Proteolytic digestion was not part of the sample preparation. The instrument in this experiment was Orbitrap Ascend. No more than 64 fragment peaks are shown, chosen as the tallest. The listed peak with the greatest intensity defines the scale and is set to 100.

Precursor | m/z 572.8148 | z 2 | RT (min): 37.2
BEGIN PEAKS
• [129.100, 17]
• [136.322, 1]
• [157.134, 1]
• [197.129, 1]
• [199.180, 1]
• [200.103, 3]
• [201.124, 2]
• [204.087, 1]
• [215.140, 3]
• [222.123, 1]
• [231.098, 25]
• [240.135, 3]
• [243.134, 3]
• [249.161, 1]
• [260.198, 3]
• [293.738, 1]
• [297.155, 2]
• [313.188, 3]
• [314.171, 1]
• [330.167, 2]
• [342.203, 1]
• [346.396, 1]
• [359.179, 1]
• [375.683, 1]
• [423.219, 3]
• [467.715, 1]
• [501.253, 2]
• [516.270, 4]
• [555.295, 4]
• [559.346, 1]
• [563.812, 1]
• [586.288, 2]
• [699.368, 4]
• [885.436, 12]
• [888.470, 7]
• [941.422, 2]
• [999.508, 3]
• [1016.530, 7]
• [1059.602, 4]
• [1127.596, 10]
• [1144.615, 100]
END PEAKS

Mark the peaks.
b2-NH3 (240.135); y2 (260.198); y5 (559.346); parent-H2O^2 (563.812); b5 (586.288); b6 (699.368); b8 (885.436); y8 (888.470); y9-NH3 (999.508); y9 (1016.530)

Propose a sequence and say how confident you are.
KQAEEIGEKL (near certain, 99%)

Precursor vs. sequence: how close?
The calculated m/z is 572.8141, so the error is +1.3 ppm.

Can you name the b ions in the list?
b5, b6 and b8.